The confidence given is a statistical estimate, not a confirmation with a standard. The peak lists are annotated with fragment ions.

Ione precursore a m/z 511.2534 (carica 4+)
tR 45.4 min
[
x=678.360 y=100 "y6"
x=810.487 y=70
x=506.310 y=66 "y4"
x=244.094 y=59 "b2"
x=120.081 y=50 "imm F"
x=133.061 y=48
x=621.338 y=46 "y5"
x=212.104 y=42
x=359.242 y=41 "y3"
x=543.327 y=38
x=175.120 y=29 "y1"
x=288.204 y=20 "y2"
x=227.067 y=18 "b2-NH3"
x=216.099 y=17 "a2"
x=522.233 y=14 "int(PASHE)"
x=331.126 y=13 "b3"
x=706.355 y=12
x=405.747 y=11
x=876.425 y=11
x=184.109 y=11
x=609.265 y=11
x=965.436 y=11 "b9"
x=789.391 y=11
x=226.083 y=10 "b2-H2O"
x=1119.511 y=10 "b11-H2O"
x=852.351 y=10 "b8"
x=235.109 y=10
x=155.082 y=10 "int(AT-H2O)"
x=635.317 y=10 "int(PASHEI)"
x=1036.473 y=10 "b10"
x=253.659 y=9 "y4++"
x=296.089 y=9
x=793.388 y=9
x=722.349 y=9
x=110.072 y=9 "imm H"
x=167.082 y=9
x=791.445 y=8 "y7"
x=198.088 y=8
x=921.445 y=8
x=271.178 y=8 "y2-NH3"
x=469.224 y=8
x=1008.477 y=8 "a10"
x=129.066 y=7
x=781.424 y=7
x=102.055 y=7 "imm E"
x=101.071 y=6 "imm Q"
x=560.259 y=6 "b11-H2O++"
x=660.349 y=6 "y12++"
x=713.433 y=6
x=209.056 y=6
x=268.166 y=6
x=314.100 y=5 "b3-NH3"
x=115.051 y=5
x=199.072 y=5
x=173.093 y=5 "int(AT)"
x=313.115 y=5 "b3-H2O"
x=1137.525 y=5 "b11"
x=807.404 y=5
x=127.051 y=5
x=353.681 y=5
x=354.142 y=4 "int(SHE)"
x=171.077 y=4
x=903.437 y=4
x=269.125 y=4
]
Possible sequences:
1. DQSPASHEIATNLGDFALR: 0.50
2. DQSPASHEIATNLGDFAIR: 0.50

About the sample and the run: Source organism: Mus musculus. Recorded for this sample: material: blood plasma. Protease used: trypsin. The data were collected using HCD fragmentation.